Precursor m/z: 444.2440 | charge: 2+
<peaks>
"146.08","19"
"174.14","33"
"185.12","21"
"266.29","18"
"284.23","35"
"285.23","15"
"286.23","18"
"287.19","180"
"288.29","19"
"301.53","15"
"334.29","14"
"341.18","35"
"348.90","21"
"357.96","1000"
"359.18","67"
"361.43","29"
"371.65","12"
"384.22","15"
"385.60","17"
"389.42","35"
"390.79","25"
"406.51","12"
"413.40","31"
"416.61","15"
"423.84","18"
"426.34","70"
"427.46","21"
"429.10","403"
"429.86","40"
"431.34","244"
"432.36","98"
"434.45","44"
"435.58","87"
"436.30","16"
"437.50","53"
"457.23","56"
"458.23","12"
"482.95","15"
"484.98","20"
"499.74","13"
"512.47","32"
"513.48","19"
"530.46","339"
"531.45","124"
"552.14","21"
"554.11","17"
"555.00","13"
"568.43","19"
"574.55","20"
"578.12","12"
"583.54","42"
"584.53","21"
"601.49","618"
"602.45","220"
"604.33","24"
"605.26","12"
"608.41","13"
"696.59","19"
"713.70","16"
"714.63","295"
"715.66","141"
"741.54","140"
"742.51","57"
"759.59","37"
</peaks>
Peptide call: [+42.0106]-MLAVFHK (confidence 0.99)
Elemental formula: C42H66N10O9S
Precursor mass error: -0.1 ppm
Bonds covered: 6 of 6
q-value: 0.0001
Observed mass: 886.473 Da
Fragment matches:
<peaks>
"146.08","19" = ?
"174.14","33" = b1
"185.12","21" = ?
"266.29","18" = ?
"284.23","35" = y2
"285.23","15" = ?
"286.23","18" = ?
"287.19","180" = b2
"288.29","19" = ?
"301.53","15" = ?
"334.29","14" = ?
"341.18","35" = ?
"348.90","21" = ?
"357.96","1000" = y6^2+
"359.18","67" = ?
"361.43","29" = ?
"371.65","12" = ?
"384.22","15" = ?
"385.60","17" = ?
"389.42","35" = ?
"390.79","25" = ?
"406.51","12" = ?
"413.40","31" = y3-H2O
"416.61","15" = ?
"423.84","18" = ?
"426.34","70" = ?
"427.46","21" = ?
"429.10","403" = ?
"429.86","40" = ?
"431.34","244" = y3
"432.36","98" = y3 isotope
"434.45","44" = ?
"435.58","87" = prec-H2O^2+
"436.30","16" = ?
"437.50","53" = ?
"457.23","56" = b4
"458.23","12" = b4 isotope
"482.95","15" = ?
"484.98","20" = ?
"499.74","13" = ?
"512.47","32" = ?
"513.48","19" = ?
"530.46","339" = y4
"531.45","124" = y4 isotope
"552.14","21" = ?
"554.11","17" = ?
"555.00","13" = ?
"568.43","19" = ?
"574.55","20" = ?
"578.12","12" = ?
"583.54","42" = ?
"584.53","21" = ?
"601.49","618" = y5
"602.45","220" = y5 isotope
"604.33","24" = b5
"605.26","12" = b5 isotope
"608.41","13" = ?
"696.59","19" = ?
"713.70","16" = ?
"714.63","295" = y6
"715.66","141" = y6 isotope
"741.54","140" = b6
"742.51","57" = b6 isotope
"759.59","37" = ?
</peaks>

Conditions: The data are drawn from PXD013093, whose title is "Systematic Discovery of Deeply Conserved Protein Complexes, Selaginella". Biological source: Selaginella moellendorffii. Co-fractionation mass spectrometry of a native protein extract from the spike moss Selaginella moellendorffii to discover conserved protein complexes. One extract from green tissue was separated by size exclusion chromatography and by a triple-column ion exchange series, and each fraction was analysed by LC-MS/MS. Experimental condition: run type: fraction series; material: green tissue; extract: native protein extract, size exclusion chromatography; fraction: SEC fraction 20. Peptides were generated by digestion with trypsin. These spectra were measured on Orbitrap Fusion Lumos. Fragment tolerance: 0.5 m/z.